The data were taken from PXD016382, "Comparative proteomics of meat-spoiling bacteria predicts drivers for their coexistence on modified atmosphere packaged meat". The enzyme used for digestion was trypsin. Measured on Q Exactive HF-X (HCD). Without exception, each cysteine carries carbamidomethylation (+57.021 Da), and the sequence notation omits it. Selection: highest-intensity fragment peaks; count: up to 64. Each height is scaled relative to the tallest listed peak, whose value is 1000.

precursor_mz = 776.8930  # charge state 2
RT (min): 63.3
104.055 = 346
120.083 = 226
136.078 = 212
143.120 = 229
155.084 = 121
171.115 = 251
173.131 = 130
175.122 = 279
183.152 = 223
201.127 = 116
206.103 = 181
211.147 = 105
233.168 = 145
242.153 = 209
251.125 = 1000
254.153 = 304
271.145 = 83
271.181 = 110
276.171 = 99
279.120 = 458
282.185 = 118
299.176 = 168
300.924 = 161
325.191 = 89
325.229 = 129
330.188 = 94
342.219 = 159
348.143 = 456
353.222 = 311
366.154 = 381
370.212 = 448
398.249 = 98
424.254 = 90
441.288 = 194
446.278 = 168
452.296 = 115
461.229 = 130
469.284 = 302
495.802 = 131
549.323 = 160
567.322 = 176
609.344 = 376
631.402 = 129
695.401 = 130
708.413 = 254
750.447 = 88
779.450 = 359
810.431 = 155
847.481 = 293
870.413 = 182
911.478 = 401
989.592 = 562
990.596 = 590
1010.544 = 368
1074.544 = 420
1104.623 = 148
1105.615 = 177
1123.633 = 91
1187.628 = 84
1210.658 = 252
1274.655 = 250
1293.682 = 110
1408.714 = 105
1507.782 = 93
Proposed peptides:
1. MFSLYTDFM[Oxidation]LIR (99%)
Mods: oxidation on M9 | Calculated monoisotopic mass: 1551.7466 Da | Error: +16.0 ppm | Backbone bonds with an ion: 7 of 11 | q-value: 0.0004 | Protein's organism: Brochothrix thermosphacta | Residues the ladder does not order: M1-F2, F8-I11
Peak labels: 104.06 [M immonium], 120.08 [F immonium], 136.08 [Y immonium], 175.12 [y1], 251.13 [a2], 271.18 [y2-NH3], 279.12 [b2], 348.14 [b3-H2O], 366.15 [b3], 461.23 [b4-H2O], 631.40 [y5-CH4SO], 695.40 [y5], 810.43 [y6], 847.48 [y7-CH4SO], 911.48 [y7], 1010.54 [y8-CH4SO], 1074.54 [y8], 1123.63 [y9-CH4SO], 1187.63 [y9], 1210.66 [y10-CH4SO], 1274.66 [y10]
Further peaks fit a co-eluting peptide: AVAAGVPGVVVDGMDPLAVYAVTR/3 at m/z 776.43, with 171.12 [b2], 242.15 [b3], 276.17 [y2], 370.21 [b5], 446.28 [y4], 469.28 [b6], 609.34 [y5], 708.41 [y6], 779.45 [y7], 989.59 [y9], 1104.62 [y10]